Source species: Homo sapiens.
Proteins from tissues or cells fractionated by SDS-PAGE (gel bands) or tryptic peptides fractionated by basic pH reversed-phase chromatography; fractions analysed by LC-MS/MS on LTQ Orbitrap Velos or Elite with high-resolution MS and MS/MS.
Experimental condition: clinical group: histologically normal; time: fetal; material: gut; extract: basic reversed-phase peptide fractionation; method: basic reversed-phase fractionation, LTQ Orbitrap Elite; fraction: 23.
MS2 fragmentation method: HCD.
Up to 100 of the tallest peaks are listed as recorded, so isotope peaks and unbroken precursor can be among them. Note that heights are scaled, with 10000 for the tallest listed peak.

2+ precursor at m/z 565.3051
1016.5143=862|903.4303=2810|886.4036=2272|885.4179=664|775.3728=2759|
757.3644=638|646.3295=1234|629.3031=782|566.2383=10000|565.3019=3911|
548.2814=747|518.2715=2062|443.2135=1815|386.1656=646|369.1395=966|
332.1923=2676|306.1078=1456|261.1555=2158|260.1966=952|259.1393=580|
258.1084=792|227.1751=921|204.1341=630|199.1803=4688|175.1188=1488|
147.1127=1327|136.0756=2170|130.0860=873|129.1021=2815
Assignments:
129.10,y1-H2O
130.09,y1-NH3
147.11,y1
199.18,a2
204.13,y2
227.18,b2
258.11,internal-QE
261.16,y3
332.19,y4
386.17,internal-QEQ
443.21,y8-H2O^2+
518.27,y5
565.30,precursor^2+
629.30,y6-NH3
646.33,y6
757.36,y7-H2O
775.37,y7
885.42,y8-H2O
886.40,y8-NH3
903.43,y8
1016.51,y9
Top candidate: LLQEQWAGGK, probability 99%
Modified residues: none; Elemental formula: C51H80N14O15; Monoisotopic mass: 1128.5928 Da; Mass error: +2.6 ppm; Share of listed intensity explained: 67%; Cleavages seen: 9 of 9; Protein match: Steroid receptor RNA activator 1 (SRA1, Q9HD15); Position in protein: 131-140; Protein's organism: Homo sapiens; Neutral mass: 1128.596 Da; Stretches of unproven order: none